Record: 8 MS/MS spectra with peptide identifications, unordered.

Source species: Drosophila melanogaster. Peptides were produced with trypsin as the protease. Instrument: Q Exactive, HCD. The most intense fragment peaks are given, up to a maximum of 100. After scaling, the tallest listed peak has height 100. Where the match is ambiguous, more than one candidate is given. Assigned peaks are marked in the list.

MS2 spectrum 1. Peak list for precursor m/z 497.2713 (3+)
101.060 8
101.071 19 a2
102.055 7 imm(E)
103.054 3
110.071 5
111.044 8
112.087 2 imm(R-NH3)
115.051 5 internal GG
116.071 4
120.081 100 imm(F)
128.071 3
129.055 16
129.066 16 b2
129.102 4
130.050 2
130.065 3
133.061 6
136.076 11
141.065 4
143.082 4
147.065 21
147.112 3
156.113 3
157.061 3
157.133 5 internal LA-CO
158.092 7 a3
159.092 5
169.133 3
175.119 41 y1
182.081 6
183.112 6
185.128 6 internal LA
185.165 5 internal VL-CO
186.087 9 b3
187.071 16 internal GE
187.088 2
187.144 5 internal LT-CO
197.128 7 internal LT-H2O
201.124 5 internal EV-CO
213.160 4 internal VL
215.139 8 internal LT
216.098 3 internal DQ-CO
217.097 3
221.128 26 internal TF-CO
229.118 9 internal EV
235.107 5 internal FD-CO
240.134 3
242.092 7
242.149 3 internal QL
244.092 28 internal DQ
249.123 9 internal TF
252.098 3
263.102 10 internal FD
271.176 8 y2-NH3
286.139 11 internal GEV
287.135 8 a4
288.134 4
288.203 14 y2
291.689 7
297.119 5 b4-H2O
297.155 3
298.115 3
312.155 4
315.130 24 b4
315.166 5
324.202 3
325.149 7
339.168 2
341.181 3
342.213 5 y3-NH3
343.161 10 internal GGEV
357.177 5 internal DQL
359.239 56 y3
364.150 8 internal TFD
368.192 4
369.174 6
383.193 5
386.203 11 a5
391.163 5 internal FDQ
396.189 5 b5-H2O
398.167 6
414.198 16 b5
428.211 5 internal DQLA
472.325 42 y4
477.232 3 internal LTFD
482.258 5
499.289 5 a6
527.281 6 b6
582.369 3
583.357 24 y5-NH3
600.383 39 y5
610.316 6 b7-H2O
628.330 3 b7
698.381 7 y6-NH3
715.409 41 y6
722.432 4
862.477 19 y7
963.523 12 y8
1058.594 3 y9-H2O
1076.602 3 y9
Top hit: AGGEVLTFDQLALR
Conf.: high
Share of listed intensity explained: 78%
Protein match: Large ribosomal subunit protein eL18 (RpL18, Q9VS34)
Organism: Drosophila melanogaster

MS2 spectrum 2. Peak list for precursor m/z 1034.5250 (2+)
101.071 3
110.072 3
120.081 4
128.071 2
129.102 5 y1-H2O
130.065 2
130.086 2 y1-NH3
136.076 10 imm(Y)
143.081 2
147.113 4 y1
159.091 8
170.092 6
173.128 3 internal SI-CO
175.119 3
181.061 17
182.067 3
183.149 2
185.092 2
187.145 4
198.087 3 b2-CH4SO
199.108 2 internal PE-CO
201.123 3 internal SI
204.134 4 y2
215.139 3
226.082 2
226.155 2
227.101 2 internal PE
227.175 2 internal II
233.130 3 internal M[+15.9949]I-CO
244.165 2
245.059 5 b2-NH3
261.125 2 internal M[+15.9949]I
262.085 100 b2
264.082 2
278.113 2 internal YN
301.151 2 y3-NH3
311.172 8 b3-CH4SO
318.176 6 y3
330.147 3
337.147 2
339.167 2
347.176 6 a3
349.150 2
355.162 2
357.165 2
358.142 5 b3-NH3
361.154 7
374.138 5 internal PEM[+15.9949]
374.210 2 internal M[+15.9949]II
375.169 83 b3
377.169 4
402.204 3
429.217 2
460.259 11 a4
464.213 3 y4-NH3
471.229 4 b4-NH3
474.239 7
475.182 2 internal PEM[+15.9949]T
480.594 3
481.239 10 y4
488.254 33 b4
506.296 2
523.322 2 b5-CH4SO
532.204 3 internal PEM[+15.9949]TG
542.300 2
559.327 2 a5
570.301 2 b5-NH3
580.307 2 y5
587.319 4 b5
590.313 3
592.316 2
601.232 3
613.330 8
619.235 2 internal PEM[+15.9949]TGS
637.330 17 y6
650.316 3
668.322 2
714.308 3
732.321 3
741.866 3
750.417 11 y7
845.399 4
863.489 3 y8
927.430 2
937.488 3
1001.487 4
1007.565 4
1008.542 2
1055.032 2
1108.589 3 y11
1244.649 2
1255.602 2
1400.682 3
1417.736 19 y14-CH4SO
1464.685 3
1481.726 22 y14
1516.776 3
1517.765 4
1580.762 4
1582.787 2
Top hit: NM[+15.9949]IIVPEM[+15.9949]TGSIIGVYNGK
Conf.: high
Share of listed intensity explained: 69%
Protein match: 40S ribosomal protein S15 (RpS15, Q7JZW2)
Organism: Drosophila melanogaster

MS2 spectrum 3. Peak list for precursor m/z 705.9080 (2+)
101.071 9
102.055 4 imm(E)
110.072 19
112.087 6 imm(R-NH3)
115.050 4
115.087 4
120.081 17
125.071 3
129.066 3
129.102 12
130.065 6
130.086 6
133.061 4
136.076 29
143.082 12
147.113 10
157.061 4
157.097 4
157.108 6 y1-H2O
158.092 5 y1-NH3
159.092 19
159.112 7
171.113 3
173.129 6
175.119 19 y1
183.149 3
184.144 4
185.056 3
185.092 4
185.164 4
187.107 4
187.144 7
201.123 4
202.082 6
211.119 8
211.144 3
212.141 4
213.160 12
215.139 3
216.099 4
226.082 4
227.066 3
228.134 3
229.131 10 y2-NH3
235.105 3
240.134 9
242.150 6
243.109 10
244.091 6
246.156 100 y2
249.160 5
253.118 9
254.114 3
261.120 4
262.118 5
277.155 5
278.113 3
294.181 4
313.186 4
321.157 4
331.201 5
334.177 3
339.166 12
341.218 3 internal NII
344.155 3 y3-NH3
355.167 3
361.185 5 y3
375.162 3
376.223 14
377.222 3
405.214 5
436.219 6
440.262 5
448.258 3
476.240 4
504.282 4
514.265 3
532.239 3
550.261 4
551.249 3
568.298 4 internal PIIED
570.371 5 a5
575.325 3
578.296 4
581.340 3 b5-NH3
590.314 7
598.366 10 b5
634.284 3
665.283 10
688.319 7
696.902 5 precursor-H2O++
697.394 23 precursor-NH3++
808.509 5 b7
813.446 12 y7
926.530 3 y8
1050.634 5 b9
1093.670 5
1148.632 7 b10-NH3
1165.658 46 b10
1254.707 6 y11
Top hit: RTNIIPIIEDAR
Conf.: high
Share of listed intensity explained: 39%
Protein match: rRNA 2'-O-methyltransferase fibrillarin (Fib, Q9W1V3)
Organism: Drosophila melanogaster

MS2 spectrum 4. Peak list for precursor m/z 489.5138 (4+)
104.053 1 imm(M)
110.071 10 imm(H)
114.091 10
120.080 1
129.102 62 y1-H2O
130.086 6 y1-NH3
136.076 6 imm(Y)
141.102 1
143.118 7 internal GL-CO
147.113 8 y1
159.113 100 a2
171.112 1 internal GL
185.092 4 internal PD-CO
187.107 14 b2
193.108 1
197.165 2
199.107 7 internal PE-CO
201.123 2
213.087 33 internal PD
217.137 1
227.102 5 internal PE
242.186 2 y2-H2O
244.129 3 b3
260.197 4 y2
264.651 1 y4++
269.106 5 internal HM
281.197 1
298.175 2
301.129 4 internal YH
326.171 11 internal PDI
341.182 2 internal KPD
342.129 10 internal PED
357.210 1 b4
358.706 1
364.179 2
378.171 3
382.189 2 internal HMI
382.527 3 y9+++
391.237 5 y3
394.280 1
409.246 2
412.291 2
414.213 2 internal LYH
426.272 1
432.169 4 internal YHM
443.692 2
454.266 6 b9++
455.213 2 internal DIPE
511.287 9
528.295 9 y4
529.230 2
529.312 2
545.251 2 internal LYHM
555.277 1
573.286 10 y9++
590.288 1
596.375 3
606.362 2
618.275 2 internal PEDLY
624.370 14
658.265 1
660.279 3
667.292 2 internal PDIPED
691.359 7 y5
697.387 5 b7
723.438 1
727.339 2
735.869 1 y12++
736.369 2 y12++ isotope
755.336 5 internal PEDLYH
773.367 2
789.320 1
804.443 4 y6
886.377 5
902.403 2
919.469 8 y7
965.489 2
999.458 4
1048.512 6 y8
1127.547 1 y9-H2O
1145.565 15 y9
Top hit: SVGLKPDIPEDLYHMIK
Conf.: high
Share of listed intensity explained: 81%
Protein match: Small ribosomal subunit protein uS15 (RpS13, Q03334)
Organism: Drosophila melanogaster

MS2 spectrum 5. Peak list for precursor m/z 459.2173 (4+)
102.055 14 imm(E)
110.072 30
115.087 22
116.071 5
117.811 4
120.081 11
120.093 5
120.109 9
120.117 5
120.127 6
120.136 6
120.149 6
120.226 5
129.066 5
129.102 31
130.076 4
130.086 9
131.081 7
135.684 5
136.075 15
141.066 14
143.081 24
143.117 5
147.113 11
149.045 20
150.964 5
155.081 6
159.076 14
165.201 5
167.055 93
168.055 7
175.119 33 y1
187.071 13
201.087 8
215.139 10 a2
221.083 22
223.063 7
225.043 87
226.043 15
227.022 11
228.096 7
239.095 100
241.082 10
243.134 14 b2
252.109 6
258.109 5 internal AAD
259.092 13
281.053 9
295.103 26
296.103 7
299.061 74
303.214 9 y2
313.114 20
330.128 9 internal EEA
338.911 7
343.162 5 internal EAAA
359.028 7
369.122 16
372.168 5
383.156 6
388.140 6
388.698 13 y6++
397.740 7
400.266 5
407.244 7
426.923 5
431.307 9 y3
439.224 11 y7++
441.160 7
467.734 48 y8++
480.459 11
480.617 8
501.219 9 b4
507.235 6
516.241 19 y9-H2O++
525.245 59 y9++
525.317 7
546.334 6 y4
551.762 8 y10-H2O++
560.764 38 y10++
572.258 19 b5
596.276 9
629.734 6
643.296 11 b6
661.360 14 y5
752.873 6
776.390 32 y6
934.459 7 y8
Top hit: IEEEAAAADGTDDDKKR
Conf.: high
Share of listed intensity explained: 30%
Protein match: Density-regulated protein homolog (DENR, Q9VX98)
Organism: Drosophila melanogaster

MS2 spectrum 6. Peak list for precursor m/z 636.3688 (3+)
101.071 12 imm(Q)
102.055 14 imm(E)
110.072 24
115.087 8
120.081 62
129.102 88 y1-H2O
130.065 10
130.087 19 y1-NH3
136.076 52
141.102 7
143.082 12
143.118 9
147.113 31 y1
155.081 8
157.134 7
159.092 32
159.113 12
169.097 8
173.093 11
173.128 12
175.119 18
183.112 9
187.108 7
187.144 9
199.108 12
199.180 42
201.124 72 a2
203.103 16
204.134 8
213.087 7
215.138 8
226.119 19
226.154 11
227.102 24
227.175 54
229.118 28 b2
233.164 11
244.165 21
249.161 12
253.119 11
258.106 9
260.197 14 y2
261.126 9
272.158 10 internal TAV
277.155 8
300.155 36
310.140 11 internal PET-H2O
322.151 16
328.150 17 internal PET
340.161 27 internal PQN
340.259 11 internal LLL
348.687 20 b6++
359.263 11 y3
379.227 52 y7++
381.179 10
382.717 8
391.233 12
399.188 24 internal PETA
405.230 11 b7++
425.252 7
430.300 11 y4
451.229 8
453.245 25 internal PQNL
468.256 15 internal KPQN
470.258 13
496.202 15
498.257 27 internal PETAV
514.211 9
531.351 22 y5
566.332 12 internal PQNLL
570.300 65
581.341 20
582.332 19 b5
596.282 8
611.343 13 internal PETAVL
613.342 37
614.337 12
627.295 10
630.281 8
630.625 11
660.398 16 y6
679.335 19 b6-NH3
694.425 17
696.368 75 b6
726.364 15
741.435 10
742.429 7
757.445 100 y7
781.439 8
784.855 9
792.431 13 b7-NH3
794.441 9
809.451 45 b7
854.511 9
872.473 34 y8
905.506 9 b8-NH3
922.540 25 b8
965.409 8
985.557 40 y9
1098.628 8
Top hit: DIKPQNLLLDPETAVLK
Conf.: high
Share of listed intensity explained: 50%

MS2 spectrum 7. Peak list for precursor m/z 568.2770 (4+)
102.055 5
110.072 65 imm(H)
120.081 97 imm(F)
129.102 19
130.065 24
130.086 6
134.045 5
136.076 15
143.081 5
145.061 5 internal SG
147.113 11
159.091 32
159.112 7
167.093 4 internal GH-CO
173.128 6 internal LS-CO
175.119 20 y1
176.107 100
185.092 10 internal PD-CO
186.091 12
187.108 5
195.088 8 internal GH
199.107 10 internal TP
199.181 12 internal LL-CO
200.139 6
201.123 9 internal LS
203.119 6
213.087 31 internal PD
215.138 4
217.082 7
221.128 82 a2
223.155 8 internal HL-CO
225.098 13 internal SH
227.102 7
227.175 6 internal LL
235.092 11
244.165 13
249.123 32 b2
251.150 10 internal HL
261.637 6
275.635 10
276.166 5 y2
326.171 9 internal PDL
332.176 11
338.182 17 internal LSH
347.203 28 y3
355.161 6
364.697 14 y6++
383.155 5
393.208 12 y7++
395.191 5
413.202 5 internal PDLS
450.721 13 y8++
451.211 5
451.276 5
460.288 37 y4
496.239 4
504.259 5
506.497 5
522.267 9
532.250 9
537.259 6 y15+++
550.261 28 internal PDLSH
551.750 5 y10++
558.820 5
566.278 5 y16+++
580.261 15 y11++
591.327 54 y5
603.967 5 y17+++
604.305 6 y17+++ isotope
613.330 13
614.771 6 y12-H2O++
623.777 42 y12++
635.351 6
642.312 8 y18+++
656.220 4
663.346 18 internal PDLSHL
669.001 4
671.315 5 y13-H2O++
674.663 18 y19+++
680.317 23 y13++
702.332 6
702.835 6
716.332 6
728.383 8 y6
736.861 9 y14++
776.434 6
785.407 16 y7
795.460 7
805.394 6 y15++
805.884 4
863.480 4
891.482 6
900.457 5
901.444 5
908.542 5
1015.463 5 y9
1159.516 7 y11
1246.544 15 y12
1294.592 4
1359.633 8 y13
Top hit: FTPDLSHLLSGSDDGHMIATR
Conf.: high
Share of listed intensity explained: 65%

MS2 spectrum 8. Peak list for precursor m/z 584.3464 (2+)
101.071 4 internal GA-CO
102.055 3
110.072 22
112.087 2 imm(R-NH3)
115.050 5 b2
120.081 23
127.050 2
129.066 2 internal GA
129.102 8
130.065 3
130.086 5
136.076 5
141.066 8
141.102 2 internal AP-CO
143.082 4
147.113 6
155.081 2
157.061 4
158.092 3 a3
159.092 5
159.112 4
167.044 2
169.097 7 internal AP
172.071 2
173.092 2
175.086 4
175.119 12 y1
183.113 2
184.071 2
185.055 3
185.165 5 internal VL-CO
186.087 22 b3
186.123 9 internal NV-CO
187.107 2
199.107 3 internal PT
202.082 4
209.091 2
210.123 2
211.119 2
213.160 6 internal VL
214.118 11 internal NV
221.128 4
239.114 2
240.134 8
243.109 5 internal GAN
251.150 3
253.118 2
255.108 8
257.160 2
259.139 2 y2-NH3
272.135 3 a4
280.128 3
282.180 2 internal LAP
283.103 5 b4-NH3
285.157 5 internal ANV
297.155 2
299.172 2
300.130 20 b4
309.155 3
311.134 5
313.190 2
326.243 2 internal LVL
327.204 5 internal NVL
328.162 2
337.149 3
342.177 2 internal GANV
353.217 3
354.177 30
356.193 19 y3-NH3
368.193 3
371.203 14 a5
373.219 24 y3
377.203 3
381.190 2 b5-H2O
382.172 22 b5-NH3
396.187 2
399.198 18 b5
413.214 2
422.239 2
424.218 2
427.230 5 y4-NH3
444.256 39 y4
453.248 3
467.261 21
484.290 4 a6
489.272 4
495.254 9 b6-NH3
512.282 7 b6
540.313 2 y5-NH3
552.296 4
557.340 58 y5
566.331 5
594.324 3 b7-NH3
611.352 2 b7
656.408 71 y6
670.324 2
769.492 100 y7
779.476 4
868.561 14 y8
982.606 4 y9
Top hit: GGANVLVLAPTR
Conf.: high
Share of listed intensity explained: 67%
Protein match: RNA helicase (Dmel\CG7878, Q7K4L8)
Organism: Drosophila melanogaster